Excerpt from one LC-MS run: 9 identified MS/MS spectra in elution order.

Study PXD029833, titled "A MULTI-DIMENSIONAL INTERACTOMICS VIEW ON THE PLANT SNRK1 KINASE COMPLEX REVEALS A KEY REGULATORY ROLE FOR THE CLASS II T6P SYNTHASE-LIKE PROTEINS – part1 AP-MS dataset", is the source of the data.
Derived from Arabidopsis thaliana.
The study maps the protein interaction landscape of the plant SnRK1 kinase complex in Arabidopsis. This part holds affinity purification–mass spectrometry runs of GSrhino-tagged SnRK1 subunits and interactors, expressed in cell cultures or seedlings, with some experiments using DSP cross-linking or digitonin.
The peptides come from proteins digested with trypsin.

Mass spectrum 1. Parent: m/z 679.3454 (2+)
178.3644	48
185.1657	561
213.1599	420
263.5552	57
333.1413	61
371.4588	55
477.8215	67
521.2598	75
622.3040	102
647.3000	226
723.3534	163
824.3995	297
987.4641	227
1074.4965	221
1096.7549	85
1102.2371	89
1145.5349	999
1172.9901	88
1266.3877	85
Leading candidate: IVASYTTTSGETK
Confidence in the match: 99%
Matched intensity: 78%; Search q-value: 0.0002; Measured neutral mass: 1356.676 Da
Ions assigned: 185.1657 (a(2)) | 213.1599 (b(2)) | 521.2598 (y(5)) | 622.3040 (y(6)) | 723.3534 (y(7)) | 824.3995 (y(8)) | 987.4641 (y(9)) | 1074.4965 (y(10)) | 1145.5349 (y(11))

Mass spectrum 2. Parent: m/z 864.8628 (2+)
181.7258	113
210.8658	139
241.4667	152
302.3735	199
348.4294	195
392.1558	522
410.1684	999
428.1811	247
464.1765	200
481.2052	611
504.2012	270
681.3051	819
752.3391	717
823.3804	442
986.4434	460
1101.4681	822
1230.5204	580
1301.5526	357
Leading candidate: (-17.03)-QNTTAEDYAAGSSESSK
Confidence in the match: 90%
Matched intensity: 77%; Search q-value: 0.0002; Measured neutral mass: 1727.711 Da
Ions assigned: 410.1684 (b(4)-H2O) | 428.1811 (b(4)) | 481.2052 (b(5)-H2O) | 681.3051 (y(7)) | 752.3391 (y(8)) | 823.3804 (y(9)) | 986.4434 (y(10)) | 1101.4681 (y(11)) | 1230.5204 (y(12)) | 1301.5526 (y(13))

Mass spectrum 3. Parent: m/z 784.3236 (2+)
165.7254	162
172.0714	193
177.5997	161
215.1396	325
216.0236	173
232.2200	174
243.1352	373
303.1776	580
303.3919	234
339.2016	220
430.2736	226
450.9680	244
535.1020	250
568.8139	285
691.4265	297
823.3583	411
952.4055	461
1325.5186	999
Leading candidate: IEDEEEEEFDQR
Confidence in the match: 90%
Matched intensity: 55%; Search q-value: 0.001; Measured neutral mass: 1566.633 Da
Ions assigned: 215.1396 (a(2)) | 243.1352 (b(2)) | 303.1776 (y(2)) | 823.3583 (y(6)) | 952.4055 (y(7)) | 1325.5186 (y(10))

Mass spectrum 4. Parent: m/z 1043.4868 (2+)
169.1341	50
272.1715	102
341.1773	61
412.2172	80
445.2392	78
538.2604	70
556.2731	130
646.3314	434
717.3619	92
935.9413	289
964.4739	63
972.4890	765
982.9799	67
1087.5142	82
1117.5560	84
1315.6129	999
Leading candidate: SGAPVGSSQPMDPSAAPYNPR
Confidence in the match: 90%
Matched intensity: 88%; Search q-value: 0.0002; Measured neutral mass: 2084.959 Da
Ions assigned: 272.1715 (y(2)) | 412.2172 (b(5)) | 538.2604 (b(7)-H2O) | 556.2731 (b(7)) | 646.3314 (y(5)) | 717.3619 (y(6)) | 935.9413 (y(18)++) | 972.4890 (y(9)) | 1087.5142 (y(10)) | 1315.6129 (y(12))

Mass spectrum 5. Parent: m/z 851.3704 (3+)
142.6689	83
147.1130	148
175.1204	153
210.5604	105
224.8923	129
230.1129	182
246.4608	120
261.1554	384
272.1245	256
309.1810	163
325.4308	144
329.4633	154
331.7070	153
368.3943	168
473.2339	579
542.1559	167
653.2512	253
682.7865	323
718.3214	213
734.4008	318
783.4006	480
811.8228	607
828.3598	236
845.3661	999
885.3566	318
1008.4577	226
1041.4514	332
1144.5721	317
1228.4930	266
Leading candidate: AAEEHDMIASGDHEEFPVNPDNK
Confidence in the match: 90%
Matched intensity: 57%; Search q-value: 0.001; Measured neutral mass: 2551.089 Da
Ions assigned: 147.1130 (y(1)) | 261.1554 (y(2)) | 272.1245 (b(3)) | 473.2339 (y(4)) | 653.2512 (b(6)) | 682.7865 (b(13)++) | 783.4006 (y(7)) | 811.8228 (b(15)++) | 828.3598 (y(15)++) | 845.3661 (parent-H2O+++) | 885.3566 (b(16)++)

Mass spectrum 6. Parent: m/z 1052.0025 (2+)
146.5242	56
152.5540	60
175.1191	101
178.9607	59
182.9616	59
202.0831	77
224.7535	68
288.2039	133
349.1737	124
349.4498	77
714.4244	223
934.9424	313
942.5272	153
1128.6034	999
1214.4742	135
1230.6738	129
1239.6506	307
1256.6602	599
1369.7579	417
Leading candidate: SENSDNSLQGEDINAQILR
Confidence in the match: 90%
Matched intensity: 74%; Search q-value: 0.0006; Measured neutral mass: 2101.990 Da
Ions assigned: 175.1191 (y(1)) | 202.0831 (internal NS) | 288.2039 (y(2)) | 714.4244 (y(6)) | 942.5272 (y(8)) | 1128.6034 (y(10)) | 1239.6506 (y(11)-NH3) | 1256.6602 (y(11)) | 1369.7579 (y(12))

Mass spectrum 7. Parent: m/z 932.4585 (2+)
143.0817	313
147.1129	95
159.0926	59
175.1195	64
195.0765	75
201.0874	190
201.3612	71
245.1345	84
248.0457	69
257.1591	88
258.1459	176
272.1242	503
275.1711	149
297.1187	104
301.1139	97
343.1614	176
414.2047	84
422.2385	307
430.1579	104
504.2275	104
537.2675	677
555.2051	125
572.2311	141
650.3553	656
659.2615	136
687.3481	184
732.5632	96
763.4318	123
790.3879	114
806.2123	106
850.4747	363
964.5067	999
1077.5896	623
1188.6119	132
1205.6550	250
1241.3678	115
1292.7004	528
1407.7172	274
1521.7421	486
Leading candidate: AAEANDSQINSIIDFQK
Confidence in the match: 99%
Matched intensity: 85%; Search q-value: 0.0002; Measured neutral mass: 1862.902 Da
Ions assigned: 143.0817 (b(2)) | 147.1129 (y(1)) | 201.0874 (internal AE) | 257.1591 (y(2)-H2O) | 258.1459 (y(2)-NH3) | 272.1242 (b(3)) | 275.1711 (y(2)) | 301.1139 (internal AND) | 343.1614 (b(4)) | 422.2385 (y(3)) | 430.1579 (internal EAND) | 537.2675 (y(4)) | 555.2051 (b(6)-NH3) | 572.2311 (b(6)) | 650.3553 (y(5)) | 659.2615 (b(7)) | 763.4318 (y(6)) | 850.4747 (y(7)) | 964.5067 (y(8)) | 1077.5896 (y(9)) | 1188.6119 (y(10)-NH3) | 1205.6550 (y(10)) | 1292.7004 (y(11)) | 1407.7172 (y(12)) | 1521.7421 (y(13))

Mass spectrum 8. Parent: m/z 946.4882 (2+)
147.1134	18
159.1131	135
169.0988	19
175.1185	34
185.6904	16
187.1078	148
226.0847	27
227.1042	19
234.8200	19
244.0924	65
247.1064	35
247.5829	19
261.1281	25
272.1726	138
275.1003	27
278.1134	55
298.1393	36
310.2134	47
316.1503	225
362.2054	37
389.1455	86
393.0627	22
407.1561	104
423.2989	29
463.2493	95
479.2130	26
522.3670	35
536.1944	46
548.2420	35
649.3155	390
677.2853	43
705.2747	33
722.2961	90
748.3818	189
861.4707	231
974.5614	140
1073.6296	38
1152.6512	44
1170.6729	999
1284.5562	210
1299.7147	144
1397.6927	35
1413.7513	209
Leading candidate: SVEYNEPVLLVGETGTGK
Confidence in the match: 99%
Matched intensity: 83%; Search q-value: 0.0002; Measured neutral mass: 1890.962 Da
Ions assigned: 147.1134 (y(1)) | 159.1131 (a(2)) | 169.0988 (b(2)-H2O) | 187.1078 (b(2)) | 227.1042 (internal EP) | 244.0924 (internal NE) | 278.1134 (internal YN) | 298.1393 (b(3)-H2O) | 310.2134 (internal PVL) | 316.1503 (b(3)) | 362.2054 (y(4)) | 389.1455 (internal EYN-H2O) | 407.1561 (internal EYN) | 423.2989 (internal PVLL) | 463.2493 (y(5)) | 479.2130 (b(4)) | 522.3670 (internal PVLLV) | 649.3155 (y(7)) | 705.2747 (b(6)-NH3) | 722.2961 (b(6)) | 748.3818 (y(8)) | 861.4707 (y(9)) | 974.5614 (y(10)) | 1073.6296 (y(11)) | 1152.6512 (y(12)-H2O) | 1170.6729 (y(12)) | 1299.7147 (y(13)) | 1413.7513 (y(14))

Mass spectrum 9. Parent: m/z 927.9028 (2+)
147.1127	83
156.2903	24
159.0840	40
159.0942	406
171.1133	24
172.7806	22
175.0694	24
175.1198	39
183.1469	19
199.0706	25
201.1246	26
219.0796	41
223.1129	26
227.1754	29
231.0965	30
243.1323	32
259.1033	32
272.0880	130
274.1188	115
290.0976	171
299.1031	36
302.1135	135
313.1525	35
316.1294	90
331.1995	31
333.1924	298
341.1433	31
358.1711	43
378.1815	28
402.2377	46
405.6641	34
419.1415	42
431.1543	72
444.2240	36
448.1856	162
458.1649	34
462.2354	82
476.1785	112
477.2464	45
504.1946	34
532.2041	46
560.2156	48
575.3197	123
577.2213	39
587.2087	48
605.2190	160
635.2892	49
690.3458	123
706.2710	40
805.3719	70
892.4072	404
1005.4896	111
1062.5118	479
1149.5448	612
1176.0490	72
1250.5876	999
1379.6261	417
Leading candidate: SSDWETSGLSDDLEWK
Confidence in the match: 99%
Matched intensity: 87%; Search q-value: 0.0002; Measured neutral mass: 1853.791 Da
Ions assigned: 147.1127 (y(1)) | 159.0942 (Imm-W) | 171.1133 (internal GL) | 175.0694 (b(2)) | 201.1246 (internal LS) | 231.0965 (internal ET) | 243.1323 (internal LE) | 272.0880 (b(3)-H2O) | 274.1188 (internal DW-CO) | 290.0976 (b(3)) | 302.1135 (internal DW) | 316.1294 (internal WE) | 333.1924 (y(2)) | 431.1543 (internal DWE) | 444.2240 (y(3)-H2O) | 448.1856 (a(4)) | 458.1649 (b(4)-H2O) | 462.2354 (y(3)) | 476.1785 (b(4)) | 532.2041 (internal DWET) | 575.3197 (y(4)) | 577.2213 (a(5)) | 587.2087 (b(5)-H2O) | 605.2190 (b(5)) | 690.3458 (y(5)) | 706.2710 (b(6)) | 805.3719 (y(6)) | 892.4072 (y(7)) | 1005.4896 (y(8)) | 1062.5118 (y(9)) | 1149.5448 (y(10)) | 1250.5876 (y(11)) | 1379.6261 (y(12))